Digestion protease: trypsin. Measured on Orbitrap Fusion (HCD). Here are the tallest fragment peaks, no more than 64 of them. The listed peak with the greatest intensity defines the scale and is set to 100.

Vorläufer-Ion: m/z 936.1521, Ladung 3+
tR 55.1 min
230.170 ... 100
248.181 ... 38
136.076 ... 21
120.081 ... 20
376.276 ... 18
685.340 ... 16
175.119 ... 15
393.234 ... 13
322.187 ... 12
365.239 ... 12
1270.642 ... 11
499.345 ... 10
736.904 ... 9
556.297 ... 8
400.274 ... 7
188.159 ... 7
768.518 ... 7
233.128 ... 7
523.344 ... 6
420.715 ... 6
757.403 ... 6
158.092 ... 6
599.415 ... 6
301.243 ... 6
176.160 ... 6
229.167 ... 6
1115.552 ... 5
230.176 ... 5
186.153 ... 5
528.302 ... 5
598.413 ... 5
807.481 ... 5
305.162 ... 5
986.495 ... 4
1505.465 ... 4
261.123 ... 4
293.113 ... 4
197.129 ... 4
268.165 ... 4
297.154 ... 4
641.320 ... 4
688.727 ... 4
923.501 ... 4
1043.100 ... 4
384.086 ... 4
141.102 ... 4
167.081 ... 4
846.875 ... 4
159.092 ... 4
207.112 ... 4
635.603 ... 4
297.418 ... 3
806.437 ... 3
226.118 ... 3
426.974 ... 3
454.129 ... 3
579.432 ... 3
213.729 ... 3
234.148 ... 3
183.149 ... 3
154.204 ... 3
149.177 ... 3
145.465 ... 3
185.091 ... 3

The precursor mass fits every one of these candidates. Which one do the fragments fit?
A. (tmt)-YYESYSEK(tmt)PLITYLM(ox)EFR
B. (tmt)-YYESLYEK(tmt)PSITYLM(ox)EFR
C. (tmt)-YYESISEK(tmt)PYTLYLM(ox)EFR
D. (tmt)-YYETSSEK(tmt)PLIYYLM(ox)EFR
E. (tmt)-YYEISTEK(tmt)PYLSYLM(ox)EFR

(E)

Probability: 99%
Peak identities: 175.119 y(1) | 322.187 y(2) | 226.118 y(3)^2 | 393.234 b(1) | 556.297 b(2) | 685.340 b(3) | 986.495 b(6) | 1115.552 b(7) | 736.904 b(8)^2 | 923.501 b(11)^2 | 158.092 y(1)-NH3 | 305.162 y(2)-NH3 | 1270.642 y(10)-CH4SO | 365.239 a(1) | 528.302 a(2) | 120.081 imm F | 136.076 imm Y | 230.170 intact tag